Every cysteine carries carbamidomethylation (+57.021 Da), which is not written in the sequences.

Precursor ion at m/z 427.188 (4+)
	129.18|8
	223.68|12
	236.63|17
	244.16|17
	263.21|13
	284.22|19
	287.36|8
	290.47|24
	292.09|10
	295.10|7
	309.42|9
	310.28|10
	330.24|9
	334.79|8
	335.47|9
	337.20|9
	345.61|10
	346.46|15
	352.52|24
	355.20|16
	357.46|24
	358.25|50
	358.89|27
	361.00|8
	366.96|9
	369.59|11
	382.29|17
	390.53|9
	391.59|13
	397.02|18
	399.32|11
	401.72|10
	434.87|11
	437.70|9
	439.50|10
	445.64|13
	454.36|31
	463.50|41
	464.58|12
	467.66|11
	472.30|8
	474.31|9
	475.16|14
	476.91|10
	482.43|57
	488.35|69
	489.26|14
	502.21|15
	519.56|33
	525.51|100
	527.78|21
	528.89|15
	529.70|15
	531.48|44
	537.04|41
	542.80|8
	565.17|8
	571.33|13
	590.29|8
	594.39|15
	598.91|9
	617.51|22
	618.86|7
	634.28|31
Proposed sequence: none found
Measured neutral mass: 1704.723 Da

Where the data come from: The sample originates from Sus scrofa domesticus. Conditions of this sample: strain: Pietrain; material: ejaculated spermatozoa; health: mature fertile; fraction: gel band 19; extract: SDS extraction, SDS-PAGE in-gel tryptic digest. The peptides come from proteins digested with trypsin. Fragment spectra were generated by CID and measured on LTQ Orbitrap Velos. Fragment masses are of low resolution, good to about 0.5 m/z.